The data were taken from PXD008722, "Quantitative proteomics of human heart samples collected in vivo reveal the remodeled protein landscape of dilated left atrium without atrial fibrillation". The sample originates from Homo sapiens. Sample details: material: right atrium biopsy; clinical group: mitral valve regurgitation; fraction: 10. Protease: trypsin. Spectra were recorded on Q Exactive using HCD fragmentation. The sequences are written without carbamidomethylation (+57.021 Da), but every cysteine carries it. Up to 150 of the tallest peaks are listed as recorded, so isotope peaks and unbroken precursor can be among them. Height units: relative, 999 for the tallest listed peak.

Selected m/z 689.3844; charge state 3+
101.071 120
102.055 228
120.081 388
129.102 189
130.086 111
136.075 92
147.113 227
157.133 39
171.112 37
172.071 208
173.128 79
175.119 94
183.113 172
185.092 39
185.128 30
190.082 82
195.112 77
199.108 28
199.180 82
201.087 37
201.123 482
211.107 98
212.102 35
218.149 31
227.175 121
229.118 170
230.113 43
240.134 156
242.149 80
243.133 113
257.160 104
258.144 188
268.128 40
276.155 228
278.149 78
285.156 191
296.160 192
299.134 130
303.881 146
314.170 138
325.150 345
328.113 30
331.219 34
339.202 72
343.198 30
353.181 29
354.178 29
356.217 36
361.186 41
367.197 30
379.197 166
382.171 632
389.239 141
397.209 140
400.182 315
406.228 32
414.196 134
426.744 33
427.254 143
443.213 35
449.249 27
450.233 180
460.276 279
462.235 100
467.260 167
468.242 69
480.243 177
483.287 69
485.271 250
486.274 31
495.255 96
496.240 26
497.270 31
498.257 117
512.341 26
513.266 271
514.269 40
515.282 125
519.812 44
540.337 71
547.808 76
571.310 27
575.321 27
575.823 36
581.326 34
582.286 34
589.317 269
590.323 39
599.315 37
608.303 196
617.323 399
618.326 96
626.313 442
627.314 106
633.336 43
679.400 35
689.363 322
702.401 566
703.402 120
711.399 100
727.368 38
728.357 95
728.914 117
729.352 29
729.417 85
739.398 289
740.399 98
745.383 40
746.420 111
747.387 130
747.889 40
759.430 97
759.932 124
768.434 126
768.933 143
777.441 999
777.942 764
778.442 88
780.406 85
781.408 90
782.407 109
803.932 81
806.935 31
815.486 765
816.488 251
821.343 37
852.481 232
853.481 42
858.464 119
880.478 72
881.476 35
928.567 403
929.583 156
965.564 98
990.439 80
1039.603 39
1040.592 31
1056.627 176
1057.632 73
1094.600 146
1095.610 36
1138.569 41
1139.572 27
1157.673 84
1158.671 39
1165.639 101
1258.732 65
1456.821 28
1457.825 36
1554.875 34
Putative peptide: EVNGIPPTTTQILLEALEK (prob. 99%)
PTMs: none; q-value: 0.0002; Protein: Receptor-type tyrosine-protein phosphatase S (PTPRS, Q13332); Species: Homo sapiens; Precursor neutral mass: 2065.131 Da
Fragment ions:
mz,ion
147.113,y1
276.155,y2
389.239,y3
460.276,y4
589.317,y5
702.401,y6
815.486,y7
928.567,y8
1056.627,y9
1157.673,y10
1258.732,y11
1456.821,y13
728.914,y13(2+)
777.441,y14(2+)
229.118,b2
400.182,b4
513.266,b5
1138.569,b11
129.102,y1-H2O
130.086,y1-NH3
258.144,y2-H2O
571.310,y5-H2O
1039.603,y9-NH3
519.812,y9-H2O(2+)
768.434,y14-H2O(2+)
768.933,y14-NH3(2+)
211.107,b2-H2O
325.150,b3-H2O
382.171,b4-H2O
495.255,b5-H2O
496.240,b5-NH3
102.055,a1
201.123,a2
485.271,a5
157.133,int AL-CO
171.112,int GI
172.071,int NG
185.128,int AL
195.112,int PP
199.108,int PT
199.180,int IL-CO
201.087,int EA
212.102,int TQ-H2O
227.175,int IL
230.113,int TQ
242.149,int QI
243.133,int LE
278.149,int PPT-H2O
285.156,int NGI
296.160,int PPT
314.170,int LEA
343.198,int TQI
356.217,int LLE
397.209,int PPTT
427.254,int LLEA
443.213,int EALE
498.257,int PPTTT
626.313,int PPTTTQ
101.071,Imm-Q
486.274,a5 M+1
514.269,b5 M+1
590.323,y5 M+1
627.314,int PPTTTQ M+1
703.402,y6 M+1
729.417,y13(2+) M+1
777.942,y14(2+) M+1
778.442,y14(2+) M+2
816.488,y7 M+1
1057.632,y9 M+1
1139.572,b11 M+1
1158.671,y10 M+1
1457.825,y13 M+1